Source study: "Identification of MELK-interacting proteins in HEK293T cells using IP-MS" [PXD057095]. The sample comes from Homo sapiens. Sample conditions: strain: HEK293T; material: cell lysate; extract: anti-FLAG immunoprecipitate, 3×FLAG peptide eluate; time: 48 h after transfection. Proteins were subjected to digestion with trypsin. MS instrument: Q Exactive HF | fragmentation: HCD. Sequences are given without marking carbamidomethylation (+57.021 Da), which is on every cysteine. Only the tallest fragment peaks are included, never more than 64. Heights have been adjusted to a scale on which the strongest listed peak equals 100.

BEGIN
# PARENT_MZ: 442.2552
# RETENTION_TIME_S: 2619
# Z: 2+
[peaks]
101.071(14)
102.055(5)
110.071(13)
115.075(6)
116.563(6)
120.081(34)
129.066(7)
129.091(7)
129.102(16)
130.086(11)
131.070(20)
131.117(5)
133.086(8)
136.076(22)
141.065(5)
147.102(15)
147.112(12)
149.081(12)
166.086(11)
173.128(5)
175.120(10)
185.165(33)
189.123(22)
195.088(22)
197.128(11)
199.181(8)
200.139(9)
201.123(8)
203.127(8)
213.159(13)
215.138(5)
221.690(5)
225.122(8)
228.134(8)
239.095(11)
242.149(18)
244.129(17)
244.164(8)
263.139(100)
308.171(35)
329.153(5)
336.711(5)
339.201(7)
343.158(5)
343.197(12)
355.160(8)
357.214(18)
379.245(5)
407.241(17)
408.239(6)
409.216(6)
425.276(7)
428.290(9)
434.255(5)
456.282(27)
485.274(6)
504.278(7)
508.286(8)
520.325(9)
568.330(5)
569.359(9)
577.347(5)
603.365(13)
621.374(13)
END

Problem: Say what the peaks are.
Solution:
  166.086 y(1)
  263.139 y(2)
  195.088 b(2)
  308.171 b(3)
  407.241 b(4)
  520.325 b(5)
  621.374 b(6)
  603.365 b(6)-H2O
  379.245 a(4)
  110.071 imm H
  120.081 imm F

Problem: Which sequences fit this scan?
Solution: GHLVLTPF
Posterior probability: 99%

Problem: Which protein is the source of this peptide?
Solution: Zinc finger protein 48 (ZNF48, Q96MX3), residues 592 to 599.

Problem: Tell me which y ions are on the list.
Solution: y1 and y2.